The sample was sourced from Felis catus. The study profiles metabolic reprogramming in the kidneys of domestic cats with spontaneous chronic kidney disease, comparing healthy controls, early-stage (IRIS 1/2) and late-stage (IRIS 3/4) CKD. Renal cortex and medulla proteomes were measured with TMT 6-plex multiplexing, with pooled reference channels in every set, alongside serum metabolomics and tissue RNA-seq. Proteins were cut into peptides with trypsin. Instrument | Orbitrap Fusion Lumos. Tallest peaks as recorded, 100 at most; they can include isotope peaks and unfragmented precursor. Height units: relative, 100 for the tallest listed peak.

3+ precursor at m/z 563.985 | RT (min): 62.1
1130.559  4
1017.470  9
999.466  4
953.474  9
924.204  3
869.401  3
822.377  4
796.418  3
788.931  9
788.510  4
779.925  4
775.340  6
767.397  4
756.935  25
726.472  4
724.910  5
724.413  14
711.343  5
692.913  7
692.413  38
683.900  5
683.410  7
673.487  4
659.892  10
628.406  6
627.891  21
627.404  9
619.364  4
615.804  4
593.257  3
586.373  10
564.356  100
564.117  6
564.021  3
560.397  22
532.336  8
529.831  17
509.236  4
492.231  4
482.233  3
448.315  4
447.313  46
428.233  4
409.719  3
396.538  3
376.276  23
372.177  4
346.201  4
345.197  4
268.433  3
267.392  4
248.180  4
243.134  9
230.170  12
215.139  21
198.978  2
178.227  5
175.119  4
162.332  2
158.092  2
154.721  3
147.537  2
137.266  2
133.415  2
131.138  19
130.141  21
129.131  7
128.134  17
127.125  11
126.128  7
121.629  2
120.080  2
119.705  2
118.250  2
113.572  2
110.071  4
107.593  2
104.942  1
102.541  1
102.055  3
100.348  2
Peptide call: LEEM(ox)LNRDILAK(tmt) 99%
Modified residues: oxidation on M4 and a TMT 6/10/11-plex tag on K12; Share of listed intensity explained: 61%; Protein: Serpin domain-containing protein (SERPINA4, A0ABI7Y024)
Annotation:
m/z 376.276: y1
m/z 447.313: y2
m/z 560.397: y3
m/z 673.487: y4
m/z 788.510: y5
m/z 529.831: y7^2
m/z 586.373: y8^2
m/z 659.892: y9^2
m/z 724.413: y10^2
m/z 788.931: y11^2
m/z 243.134: b2
m/z 372.177: b3
m/z 1017.470: b8
m/z 509.236: b8^2
m/z 1130.559: b9
m/z 627.891: y9-CH4SO^2
m/z 692.413: y10-CH4SO^2
m/z 756.935: y11-CH4SO^2
m/z 779.925: y11-H2O^2
m/z 953.474: b8-CH4SO
m/z 999.466: b8-H2O
m/z 215.139: a2
m/z 102.055: imm. E
m/z 230.170: whole tag
m/z 126.128: reporter
m/z 127.125: reporter
m/z 128.134: reporter
m/z 129.131: reporter
m/z 130.141: reporter
m/z 131.138: reporter
m/z 448.315: y2 isotope
m/z 692.913: y10-CH4SO^2 isotope
m/z 724.910: y10^2 isotope